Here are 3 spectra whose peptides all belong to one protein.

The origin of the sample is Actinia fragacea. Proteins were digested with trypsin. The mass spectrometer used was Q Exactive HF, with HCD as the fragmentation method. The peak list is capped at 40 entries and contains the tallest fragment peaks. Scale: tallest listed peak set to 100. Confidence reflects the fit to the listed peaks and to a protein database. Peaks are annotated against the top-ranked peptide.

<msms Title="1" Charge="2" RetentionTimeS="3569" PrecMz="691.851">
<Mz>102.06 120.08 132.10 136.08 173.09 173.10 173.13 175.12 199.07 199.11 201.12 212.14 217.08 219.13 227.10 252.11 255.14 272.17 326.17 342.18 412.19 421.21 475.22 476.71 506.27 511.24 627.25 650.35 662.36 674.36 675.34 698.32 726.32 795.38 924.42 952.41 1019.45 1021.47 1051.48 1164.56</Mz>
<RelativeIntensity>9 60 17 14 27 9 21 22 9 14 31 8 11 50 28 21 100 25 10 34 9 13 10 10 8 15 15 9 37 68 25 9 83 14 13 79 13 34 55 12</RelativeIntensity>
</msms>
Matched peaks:
mz,ion
132.10,y1
219.13,y2
252.11,b2
627.25,b5
726.32,b6
412.19,b7^2+
952.41,b8
476.71,b8^2+
1051.48,b9
1164.56,b10
201.12,y2-H2O
698.32,a6
924.42,a8
326.17,internal-VPE
475.22,internal-PYDV
102.06,immonium E
136.08,immonium Y
First choice: NHPYDVPEVISL
Conf.: confident, 99%

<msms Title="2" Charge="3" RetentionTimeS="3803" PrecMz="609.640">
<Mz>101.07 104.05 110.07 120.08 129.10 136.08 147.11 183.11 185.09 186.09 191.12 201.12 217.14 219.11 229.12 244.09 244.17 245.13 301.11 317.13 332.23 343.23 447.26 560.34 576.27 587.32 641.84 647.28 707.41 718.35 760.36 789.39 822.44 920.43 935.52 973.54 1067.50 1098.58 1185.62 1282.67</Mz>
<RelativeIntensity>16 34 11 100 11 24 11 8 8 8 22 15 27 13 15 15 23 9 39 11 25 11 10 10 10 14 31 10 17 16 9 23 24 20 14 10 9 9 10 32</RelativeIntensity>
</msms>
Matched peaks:
mz,ion
147.11,y1
332.23,y2
447.26,y3
560.34,y4
707.41,y5
822.44,y6
935.52,y7
1098.58,y8
1185.62,y9
1282.67,y10
641.84,y10^2+
229.12,b2
129.10,y1-H2O
201.12,a2
185.09,internal-PS
186.09,internal-QG
244.09,internal-DQ
301.11,internal-DQG
317.13,internal-QGM
576.27,internal-PSYLD
101.07,immonium Q
104.05,immonium M
120.08,immonium F
136.08,immonium Y
First choice: IDQGMPSYLDFLDK[Carbamidomethyl]K
Conf.: probable, 90%

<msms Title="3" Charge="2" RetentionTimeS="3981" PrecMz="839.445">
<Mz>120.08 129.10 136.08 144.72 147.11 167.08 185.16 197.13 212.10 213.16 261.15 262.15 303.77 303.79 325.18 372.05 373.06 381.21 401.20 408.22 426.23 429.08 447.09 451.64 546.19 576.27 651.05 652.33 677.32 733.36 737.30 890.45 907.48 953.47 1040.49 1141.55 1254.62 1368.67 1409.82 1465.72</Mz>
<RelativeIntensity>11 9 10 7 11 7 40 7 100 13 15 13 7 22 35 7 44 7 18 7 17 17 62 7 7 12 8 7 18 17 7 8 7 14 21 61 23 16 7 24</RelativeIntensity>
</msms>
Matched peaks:
mz,ion
147.11,y1
261.15,y2
576.27,y4
677.32,y5
953.47,y7
1040.49,y8
1141.55,y9
1254.62,y10
1368.67,y11
1465.72,y12
733.36,y12^2+
213.16,b2
129.10,y1-H2O
185.16,a2
325.18,internal-IPN
426.23,internal-PNIT
136.08,immonium Y
First choice: VIPNITSIYTWENK
Conf.: confident, 99%

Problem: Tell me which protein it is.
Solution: Protein CutA homolog (LOC116297729, A0A6P8I2X6, Actinia tenebrosa).

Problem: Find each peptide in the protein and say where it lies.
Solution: VIPNITSIYTWENK (64-77), NHPYDVPEVISL (105-116), IDQGMPSYLDFLDKK (118-132).

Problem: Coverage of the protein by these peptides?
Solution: They cover 41 of 139 residues (29%).